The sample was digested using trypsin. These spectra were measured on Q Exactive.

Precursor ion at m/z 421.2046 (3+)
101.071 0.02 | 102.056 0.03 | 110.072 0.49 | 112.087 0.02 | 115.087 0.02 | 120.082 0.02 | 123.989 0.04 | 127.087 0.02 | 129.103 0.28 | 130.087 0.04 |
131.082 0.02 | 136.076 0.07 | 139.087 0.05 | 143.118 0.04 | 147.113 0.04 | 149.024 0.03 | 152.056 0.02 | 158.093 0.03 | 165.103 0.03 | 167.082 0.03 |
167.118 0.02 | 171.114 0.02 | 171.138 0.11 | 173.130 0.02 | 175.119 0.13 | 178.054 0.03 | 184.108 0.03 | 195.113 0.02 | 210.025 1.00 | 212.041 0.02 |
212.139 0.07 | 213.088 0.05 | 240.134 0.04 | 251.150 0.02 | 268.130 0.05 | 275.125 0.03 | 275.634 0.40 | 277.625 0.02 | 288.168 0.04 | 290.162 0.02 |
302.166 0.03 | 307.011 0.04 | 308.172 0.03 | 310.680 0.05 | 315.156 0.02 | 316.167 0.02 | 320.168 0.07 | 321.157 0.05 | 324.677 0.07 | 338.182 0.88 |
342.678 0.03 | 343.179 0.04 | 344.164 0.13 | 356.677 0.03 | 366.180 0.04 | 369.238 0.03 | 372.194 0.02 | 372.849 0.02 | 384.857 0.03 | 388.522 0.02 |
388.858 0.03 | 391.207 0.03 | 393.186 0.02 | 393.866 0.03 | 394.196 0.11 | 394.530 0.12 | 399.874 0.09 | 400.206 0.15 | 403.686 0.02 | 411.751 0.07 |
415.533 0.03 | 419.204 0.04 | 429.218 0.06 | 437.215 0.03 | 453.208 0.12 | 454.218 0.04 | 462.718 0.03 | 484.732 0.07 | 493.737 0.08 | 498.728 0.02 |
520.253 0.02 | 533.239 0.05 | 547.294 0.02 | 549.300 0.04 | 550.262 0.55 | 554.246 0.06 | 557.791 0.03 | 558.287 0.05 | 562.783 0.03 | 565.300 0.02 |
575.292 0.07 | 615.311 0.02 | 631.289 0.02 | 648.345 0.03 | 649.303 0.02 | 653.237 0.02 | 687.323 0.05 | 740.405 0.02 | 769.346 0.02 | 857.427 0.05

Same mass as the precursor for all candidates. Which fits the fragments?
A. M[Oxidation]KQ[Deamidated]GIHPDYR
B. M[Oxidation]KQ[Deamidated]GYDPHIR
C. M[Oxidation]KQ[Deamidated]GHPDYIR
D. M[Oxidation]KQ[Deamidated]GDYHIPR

(A)
The b and y ion matches total 14 for A, 5 for B, 5 for C and 5 for D.

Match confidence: 0.99
Peaks accounted for: 175.119 [y1], 338.182 [y2], 453.208 [y3], 550.262 [y4], 275.634 [y4^2], 687.323 [y5], 344.164 [y5^2], 857.427 [y7], 429.218 [y7^2], 493.737 [y8^2], 557.791 [y9^2], 372.194 [y9^3], 575.292 [b5], 356.677 [b6^2], 462.718 [b8^2], 158.093 [y1-NH3], 321.157 [y2-NH3], 533.239 [y4-NH3], 484.732 [y8-H2O^2], 212.139 [b2-CH4SO], 648.345 [b6-CH4SO], 547.294 [a5], 399.874 [precursor-CH4SO^3], 415.533 [precursor-NH3^3], 143.118 [GI-CO internal], 171.114 [GI internal], 213.088 [PD internal], 251.150 [IH internal], 308.172 [GIH internal], 437.215 [Q[Deamidated]GIH internal], 110.072 [immonium H], 112.087 [immonium R-NH3], 136.076 [immonium Y]